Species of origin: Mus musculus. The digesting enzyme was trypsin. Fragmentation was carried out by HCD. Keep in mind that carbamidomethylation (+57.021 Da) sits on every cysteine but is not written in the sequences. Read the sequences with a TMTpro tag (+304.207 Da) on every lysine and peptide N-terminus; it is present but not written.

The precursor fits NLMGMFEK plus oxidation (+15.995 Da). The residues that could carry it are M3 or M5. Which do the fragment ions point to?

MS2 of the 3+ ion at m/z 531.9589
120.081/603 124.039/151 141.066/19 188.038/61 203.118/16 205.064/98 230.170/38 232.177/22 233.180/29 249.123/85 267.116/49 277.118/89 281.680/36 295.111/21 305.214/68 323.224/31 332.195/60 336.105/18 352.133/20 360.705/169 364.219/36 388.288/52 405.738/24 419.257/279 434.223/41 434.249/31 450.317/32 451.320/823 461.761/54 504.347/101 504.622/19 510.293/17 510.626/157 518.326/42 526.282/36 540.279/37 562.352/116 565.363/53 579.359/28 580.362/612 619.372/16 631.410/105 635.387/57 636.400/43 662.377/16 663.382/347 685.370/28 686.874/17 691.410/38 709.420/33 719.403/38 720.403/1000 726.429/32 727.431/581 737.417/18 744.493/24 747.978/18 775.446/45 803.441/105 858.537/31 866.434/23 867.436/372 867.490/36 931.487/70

b3+ at 663.382, b4+ at 720.403 and y5+ at 931.487 will fit M5 but will not fit M3. The peptide is NLMGM[+15.9949]FEK; the site is M5.

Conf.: 99%
Peaks accounted for:
| m/z | ion |
|---|---|
| 451.320 | y1+ |
| 580.362 | y2+ |
| 727.431 | y3+ |
| 364.219 | y3++ |
| 931.487 | y5+ |
| 419.257 | b1+ |
| 663.382 | b3+ |
| 720.403 | b4+ |
| 867.436 | b5+ |
| 562.352 | y2-H2O+ |
| 281.680 | y2-H2O++ |
| 709.420 | y3-H2O+ |
| 867.490 | y5-CH4SO+ |
| 803.441 | b5-CH4SO+ |
| 504.347 | a2+ |
| 635.387 | a3+ |
| 510.626 | prec-CH4SO+++ |
| 526.282 | prec-NH3+++ |
| 205.064 | internal GM[+15.9949] |
| 249.123 | internal FE-CO |
| 267.116 | internal M[+15.9949]F-CO |
| 277.118 | internal FE |
| 295.111 | internal M[+15.9949]F |
| 336.105 | internal MGM[+15.9949] |
| 352.133 | internal GM[+15.9949]F |
| 120.081 | imm. F |
| 305.214 | intact tag |